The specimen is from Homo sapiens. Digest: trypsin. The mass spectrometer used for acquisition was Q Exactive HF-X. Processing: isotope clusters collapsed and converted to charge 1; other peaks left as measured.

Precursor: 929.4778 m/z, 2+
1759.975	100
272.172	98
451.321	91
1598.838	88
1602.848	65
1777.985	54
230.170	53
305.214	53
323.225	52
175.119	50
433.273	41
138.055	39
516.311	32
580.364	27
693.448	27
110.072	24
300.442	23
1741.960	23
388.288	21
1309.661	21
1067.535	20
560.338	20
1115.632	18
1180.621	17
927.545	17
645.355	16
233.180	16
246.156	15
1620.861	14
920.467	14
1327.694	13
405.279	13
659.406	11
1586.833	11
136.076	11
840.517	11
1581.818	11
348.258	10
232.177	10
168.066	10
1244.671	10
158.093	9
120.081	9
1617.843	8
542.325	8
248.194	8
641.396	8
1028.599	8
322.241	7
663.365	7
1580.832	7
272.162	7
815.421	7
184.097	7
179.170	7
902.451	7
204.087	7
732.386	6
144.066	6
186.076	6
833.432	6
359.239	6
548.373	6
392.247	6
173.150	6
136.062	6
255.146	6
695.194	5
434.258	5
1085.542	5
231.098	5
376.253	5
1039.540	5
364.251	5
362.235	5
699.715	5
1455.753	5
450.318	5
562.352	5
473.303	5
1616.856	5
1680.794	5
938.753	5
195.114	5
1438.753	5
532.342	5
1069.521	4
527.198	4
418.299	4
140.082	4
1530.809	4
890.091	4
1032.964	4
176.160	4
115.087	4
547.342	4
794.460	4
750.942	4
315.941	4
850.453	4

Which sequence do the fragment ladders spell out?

The neutral mass calculated from the precursor m/z 929.4778 and charge 2+ is 1856.941 Da.

The y ladder begins at 19.018 (water plus a proton) and is read from the C-terminus:
y1 451.321: +432.303 = K(+304.21)
y2 580.364: +129.043 = E
y3 693.448: +113.084 = L/I
y4 840.517: +147.069 = F
y5 927.545: +87.028 = S
y6 1028.599: +101.054 = T
y7 1115.632: +87.033 = S
y8 1244.671: +129.039 = E
Step from the final y ion to the whole peptide (MH+): 613.28 = a stretch that the mass alone does not identify

These steps get as far as (613.28 Da)ESTSFLEK[TMTpro], leaving the gaps open. L is written for L/I.

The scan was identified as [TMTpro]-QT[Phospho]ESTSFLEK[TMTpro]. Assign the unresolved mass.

- [TMTpro]-QT[Phospho]: calculated 613.280, observed 613.28
Total: 1856.942 Da calculated, 1856.941 Da from the precursor.

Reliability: 95%
Ion assignments: 120.08 is F immonium | 305.21 is cleaved tag | 405.28 is a1 | 433.27 is b1 | 451.32 is y1 | 516.31 is b2-H3PO4 | 562.35 is y2-H2O | 580.36 is y2 | 645.36 is b3-H3PO4 | 693.45 is y3 | 732.39 is b4-H3PO4 | 833.43 is b5-H3PO4 | 840.52 is y4 | 920.47 is prec-H2O 2+ | 927.55 is y5 | 1028.60 is y6 | 1067.54 is b7-H3PO4 | 1115.63 is y7 | 1180.62 is b8-H3PO4 | 1244.67 is y8 | 1309.66 is b9-H3PO4